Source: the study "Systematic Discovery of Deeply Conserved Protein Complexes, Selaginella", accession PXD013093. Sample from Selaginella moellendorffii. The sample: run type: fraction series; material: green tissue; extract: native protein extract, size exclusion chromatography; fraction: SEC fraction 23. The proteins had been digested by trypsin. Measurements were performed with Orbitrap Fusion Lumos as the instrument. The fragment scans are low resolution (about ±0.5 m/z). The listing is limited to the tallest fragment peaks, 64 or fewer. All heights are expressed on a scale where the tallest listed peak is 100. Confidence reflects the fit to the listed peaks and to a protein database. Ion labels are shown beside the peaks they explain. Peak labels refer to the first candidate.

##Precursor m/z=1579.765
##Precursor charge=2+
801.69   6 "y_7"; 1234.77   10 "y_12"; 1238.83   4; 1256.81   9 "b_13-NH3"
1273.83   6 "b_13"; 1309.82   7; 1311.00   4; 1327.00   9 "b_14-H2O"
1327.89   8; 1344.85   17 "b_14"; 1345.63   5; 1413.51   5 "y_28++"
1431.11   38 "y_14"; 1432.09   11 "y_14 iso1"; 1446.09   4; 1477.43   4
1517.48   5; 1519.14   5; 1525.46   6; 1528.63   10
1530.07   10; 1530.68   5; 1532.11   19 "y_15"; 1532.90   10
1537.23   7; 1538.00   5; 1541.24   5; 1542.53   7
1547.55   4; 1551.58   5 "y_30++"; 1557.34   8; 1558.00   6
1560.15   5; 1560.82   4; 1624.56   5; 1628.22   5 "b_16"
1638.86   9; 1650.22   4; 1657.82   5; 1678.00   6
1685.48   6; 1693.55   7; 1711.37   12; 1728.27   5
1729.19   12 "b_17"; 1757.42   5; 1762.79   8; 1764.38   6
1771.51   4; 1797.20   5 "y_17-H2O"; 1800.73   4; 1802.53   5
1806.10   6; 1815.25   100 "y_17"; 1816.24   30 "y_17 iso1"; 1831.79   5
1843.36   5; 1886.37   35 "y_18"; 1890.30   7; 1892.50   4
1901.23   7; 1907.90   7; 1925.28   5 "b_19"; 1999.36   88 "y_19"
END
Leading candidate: GFEAGGQNTPSNIAPWTPVGSSSDVLLATER (confidence 90%)
Molecular formula: C137H212N38O48 | Monoisotopic mass: 3157.5316 Da | Explained intensity: 61% | Order not shown by the fragments: F2-E3, A4-N12, P15-W16, P18-V19, G20-D24, V25-R31